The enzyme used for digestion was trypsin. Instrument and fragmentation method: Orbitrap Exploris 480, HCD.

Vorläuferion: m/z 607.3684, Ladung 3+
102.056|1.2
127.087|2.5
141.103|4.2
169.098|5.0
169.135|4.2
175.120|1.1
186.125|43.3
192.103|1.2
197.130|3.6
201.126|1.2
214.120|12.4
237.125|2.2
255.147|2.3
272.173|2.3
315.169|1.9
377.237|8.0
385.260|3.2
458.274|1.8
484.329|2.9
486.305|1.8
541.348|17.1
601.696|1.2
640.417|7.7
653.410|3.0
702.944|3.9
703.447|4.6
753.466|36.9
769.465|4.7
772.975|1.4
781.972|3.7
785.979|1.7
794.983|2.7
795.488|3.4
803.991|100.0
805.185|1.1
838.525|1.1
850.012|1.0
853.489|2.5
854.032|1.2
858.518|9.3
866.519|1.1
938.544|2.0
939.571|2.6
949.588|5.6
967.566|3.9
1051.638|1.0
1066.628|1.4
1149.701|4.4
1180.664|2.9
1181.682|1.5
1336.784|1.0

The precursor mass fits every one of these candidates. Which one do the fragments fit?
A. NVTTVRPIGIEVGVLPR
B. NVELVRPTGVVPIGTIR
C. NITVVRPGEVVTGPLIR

The answer is A. Compare the matched b and y ions: 19 for A, 3 for B and 1 for C.

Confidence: almost certain
Peak assignments:
| m/z | ion |
|---|---|
| 102.056 | immonium E |
| 175.120 | y1 |
| 186.125 | a2 |
| 201.126 | int VT |
| 214.120 | b2 |
| 255.147 | y2-NH3 |
| 272.173 | y2 |
| 315.169 | b3 |
| 385.260 | y3 |
| 458.274 | int TTVR |
| 484.329 | y4 |
| 541.348 | y5 |
| 601.696 | precursor-NH3³⁺ |
| 640.417 | y6 |
| 653.410 | y12²⁺ |
| 702.944 | y13²⁺ |
| 703.447 | y13²⁺ M+1 |
| 753.466 | y14²⁺ |
| 769.465 | y7 |
| 794.983 | y15-H2O²⁺ |
| 795.488 | y15-NH3²⁺ |
| 803.991 | y15²⁺ |
| 938.544 | b9 |
| 939.571 | y9 |
| 1051.638 | b10 |
| 1149.701 | y11 |
| 1180.664 | b11 |
| 1336.784 | b13 |